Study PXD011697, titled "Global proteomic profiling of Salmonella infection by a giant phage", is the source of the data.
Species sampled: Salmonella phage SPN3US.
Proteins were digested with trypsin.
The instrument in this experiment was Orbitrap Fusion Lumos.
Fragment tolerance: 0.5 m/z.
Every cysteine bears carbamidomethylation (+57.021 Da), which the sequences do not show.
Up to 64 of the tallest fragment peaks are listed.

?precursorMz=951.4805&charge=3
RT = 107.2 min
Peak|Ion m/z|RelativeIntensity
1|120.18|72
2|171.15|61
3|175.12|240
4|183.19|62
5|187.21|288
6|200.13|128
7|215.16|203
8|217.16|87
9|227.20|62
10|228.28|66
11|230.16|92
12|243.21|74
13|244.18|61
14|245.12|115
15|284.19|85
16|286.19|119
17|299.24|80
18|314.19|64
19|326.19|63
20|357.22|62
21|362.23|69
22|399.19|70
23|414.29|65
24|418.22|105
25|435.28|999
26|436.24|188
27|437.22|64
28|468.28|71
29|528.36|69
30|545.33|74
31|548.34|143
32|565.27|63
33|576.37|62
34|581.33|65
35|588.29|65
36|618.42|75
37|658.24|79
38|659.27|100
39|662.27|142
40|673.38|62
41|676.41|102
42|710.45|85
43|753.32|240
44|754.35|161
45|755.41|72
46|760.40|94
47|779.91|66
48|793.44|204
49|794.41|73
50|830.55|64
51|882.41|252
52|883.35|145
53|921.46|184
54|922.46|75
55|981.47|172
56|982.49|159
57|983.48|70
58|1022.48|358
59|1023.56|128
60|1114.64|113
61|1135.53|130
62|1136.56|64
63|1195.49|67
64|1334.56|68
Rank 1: TLFSNLSDQDGGAIVAQLTQMNIPYR, 0.90
Modifications: none
Elemental formula: C124H198N34O41S
Precursor mass error: +0.8 ppm
Share of listed intensity explained: 50%
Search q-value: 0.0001
Order not fixed by the main ion series: T1-L2, S4-L6, S7-I14, A16-Q17, P24-Y25
Peak assignments: 120.18 (imm(F)); 175.12 (y1); 187.21 (a2); 215.16 (b2); 362.23 (b3); 418.22 (y3-NH3); 435.28 (y3); 436.24 (y3+i); 545.33 (b5-H2O); 548.34 (y4); 662.27 (y5); 676.41 (b6); 710.45 (b14^2); 793.44 (y6); 794.41 (y6+i); 921.46 (y7); 922.46 (y7+i); 1022.48 (y8); 1023.56 (y8+i); 1135.53 (y9); 1334.56 (y11)